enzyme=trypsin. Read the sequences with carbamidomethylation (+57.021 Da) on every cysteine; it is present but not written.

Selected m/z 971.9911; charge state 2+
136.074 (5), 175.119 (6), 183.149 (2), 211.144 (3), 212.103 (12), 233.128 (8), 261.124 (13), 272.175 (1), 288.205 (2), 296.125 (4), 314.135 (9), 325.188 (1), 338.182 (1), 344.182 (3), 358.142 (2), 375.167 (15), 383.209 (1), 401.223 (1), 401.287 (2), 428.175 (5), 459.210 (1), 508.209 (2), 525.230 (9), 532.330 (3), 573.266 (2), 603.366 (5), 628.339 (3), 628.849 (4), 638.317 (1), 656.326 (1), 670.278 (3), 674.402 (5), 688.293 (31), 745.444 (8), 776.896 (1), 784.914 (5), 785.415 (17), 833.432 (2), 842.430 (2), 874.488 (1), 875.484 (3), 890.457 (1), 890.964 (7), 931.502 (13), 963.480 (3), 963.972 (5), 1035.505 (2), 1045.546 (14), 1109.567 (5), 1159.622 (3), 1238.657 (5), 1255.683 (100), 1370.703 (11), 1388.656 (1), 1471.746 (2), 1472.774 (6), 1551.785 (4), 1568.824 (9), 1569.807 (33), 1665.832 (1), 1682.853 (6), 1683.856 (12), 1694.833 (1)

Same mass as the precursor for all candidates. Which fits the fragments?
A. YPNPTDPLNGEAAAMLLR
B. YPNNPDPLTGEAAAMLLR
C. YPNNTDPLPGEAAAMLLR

Option: A; peptide: YPNPTDPLNGEAAAMLLR. b and y ion matches: 22 for A, 15 for B and 15 for C.

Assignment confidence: secure
What each peak is:
ion	m/z
y12+	1255.683
b6+	688.293
b3+	375.167
y10+	1045.546
y9+	931.502
b2+	261.124
int. PN	212.103
y13+	1370.703
int. PNPTD	525.230
y15+	1568.824
int. PTD	314.135
a2+	233.128
y7+	745.444
y1+	175.119
y16+	1682.853
immonium Y	136.074
int. NPTD	428.175
y12-NH3+	1238.657
y15++	784.914
y6+	674.402
y5+	603.366
y15-NH3+	1551.785
int. PTD-H2O	296.125
y4+	532.330
precursor-NH3++	963.480
y12++	628.339
int. PL	211.144
b6-H2O+	670.278
b5+	573.266
y14+	1471.746
b3-NH3+	358.142
y3+	401.287
y2+	288.205
int. PL-CO	183.149
y17++	890.457
y8+	874.488
int. PTDPLN	638.317
int. PLN	325.188
y16-NH3+	1665.832